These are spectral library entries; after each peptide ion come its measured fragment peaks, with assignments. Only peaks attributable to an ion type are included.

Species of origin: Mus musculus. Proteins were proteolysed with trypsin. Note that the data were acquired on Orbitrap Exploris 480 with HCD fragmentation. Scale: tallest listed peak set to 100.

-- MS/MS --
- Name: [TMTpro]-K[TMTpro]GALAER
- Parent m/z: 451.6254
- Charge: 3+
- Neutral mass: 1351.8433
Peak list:
  616.344[16] = y6
  589.877[6] = b6^2
  559.323[6] = y5
  525.356[15] = b5^2
  489.838[18] = b4^2
  488.285[5] = y4
  433.294[18] = b3^2
  424.291[4] = b3-18^2
  397.774[4] = b2^2
  375.200[4] = y3
  358.175[5] = y3-17
  305.217[10] = whole tag
  287.137[7] = y2-17
  286.156[15] = y2-18
  175.120[100] = y1
  158.094[16] = y1-17
  157.110[4] = y1-18
ID confidence: almost certain, 99%

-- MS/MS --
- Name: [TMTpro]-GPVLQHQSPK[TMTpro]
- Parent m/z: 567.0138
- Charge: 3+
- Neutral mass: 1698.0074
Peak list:
  1064.627[3] = b7
  1011.569[3] = y6-17
  936.568[6] = b6
  908.568[5] = a6
  900.529[11] = y5
  799.505[96] = b5
  771.510[15] = a5
  763.469[16] = y4
  746.441[16] = y4-17
  745.459[6] = y4-18
  703.393[2] = PVLQHQ internal
  671.446[76] = b4
  643.450[14] = a4
  635.409[61] = y3
  617.397[7] = y3-18
  576.333[5] = b8^2
  558.361[100] = b3
  548.377[99] = y2
  532.816[14] = b7^2
  530.366[29] = a3
  523.810[2] = b7-18^2
  507.269[2] = LQHQ internal
  505.791[2] = y6-18^2
  468.786[21] = b6^2
  460.274[3] = b6-17^2
  459.781[3] = b6-18^2
  459.292[4] = b2
  451.323[37] = y1
  450.768[7] = y5^2
  438.275[2] = PVLQ internal
  373.232[3] = y4-18^2
  362.238[30] = b1
  353.159[5] = HQS internal
  305.216[13] = whole tag
  274.692[8] = y2^2
  266.127[18] = QH internal
  242.152[5] = LQ internal
  216.099[3] = QS internal
  198.089[2] = QS-18 internal
  197.130[3] = PV internal
  169.135[5] = PV-28 internal
ID confidence: almost certain, 99%